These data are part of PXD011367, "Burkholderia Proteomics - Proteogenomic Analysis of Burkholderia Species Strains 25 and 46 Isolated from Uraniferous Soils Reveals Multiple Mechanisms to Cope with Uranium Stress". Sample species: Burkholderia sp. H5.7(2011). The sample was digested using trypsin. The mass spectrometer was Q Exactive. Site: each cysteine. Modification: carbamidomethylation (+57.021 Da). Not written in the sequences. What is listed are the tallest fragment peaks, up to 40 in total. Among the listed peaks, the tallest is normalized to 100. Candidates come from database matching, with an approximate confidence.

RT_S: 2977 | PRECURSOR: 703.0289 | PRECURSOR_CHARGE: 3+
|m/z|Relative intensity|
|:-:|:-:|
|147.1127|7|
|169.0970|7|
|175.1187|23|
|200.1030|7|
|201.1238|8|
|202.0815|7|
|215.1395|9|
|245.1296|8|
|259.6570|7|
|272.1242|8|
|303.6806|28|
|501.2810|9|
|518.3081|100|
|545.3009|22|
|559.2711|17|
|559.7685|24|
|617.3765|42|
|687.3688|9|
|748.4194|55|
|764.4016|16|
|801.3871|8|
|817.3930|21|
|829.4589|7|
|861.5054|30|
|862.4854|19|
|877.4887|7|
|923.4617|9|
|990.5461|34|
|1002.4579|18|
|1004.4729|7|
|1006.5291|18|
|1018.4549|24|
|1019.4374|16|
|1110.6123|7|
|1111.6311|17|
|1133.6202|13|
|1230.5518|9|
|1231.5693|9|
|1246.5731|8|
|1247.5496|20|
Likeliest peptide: VRDEM(ox)GLSNVEIMVPFVR
Certainty: highly likely
Other candidates: none
Elemental formula: C91H151N25O28S2
Error: +2.2 ppm
Matched intensity: 61%
Bond coverage: 8 of 17
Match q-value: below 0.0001
Residues the ladder does not order: V1-L7, S8-N9, P15-V17
Peak labels: 175.1187 (y1+) | 201.1238 (internal LS) | 202.0815 (internal SN) | 245.1296 (internal IM) | 259.6570 (y4++) | 501.2810 (y4-NH3+) | 518.3081 (y4+) | 545.3009 (y9++) | 559.2711 (b10++) | 559.7685 (b10++ isotope) | 617.3765 (y5+) | 748.4194 (y6+) | 817.3930 (b7+) | 861.5054 (y7+) | 990.5461 (y8+) | 1018.4549 (b9+) | 1246.5731 (b11+)